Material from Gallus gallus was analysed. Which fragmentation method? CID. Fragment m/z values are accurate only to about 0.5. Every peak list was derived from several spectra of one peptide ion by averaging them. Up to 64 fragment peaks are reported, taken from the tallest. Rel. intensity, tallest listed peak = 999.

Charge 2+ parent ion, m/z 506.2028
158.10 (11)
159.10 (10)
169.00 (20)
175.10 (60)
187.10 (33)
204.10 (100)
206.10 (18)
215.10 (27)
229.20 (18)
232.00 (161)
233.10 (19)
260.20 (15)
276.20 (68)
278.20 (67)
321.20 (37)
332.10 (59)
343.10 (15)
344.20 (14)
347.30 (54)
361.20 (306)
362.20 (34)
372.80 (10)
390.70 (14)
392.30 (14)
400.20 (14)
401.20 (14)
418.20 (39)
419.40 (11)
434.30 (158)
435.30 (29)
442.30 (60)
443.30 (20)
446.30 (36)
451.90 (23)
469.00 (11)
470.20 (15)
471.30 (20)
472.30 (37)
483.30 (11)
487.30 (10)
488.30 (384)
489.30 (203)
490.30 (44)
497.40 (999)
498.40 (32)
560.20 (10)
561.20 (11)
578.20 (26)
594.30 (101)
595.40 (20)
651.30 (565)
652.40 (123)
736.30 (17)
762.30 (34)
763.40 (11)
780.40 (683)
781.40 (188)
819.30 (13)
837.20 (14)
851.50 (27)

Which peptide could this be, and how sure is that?
C[Carbamidomethyl]AEGC[Carbamidomethyl]SATR, 0.99

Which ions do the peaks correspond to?
175.10 y1; 204.10 a2; 215.10 b2-NH3; 232.00 b2; 276.20 y2; 347.30 y3; 361.20 b3; 362.20 b3 isotope; 418.20 b4; 419.40 b4 isotope; 434.30 y4; 435.30 y4 isotope; 497.40 precursor-H2O++; 578.20 b5; 594.30 y5; 595.40 y5 isotope; 651.30 y6; 652.40 y6 isotope; 762.30 y7-H2O; 780.40 y7; 781.40 y7 isotope; 851.50 y8

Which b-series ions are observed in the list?
b2, b3, b4 and b5.

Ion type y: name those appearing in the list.
y1, y2, y3, y4, y5, y6, y7 and y8.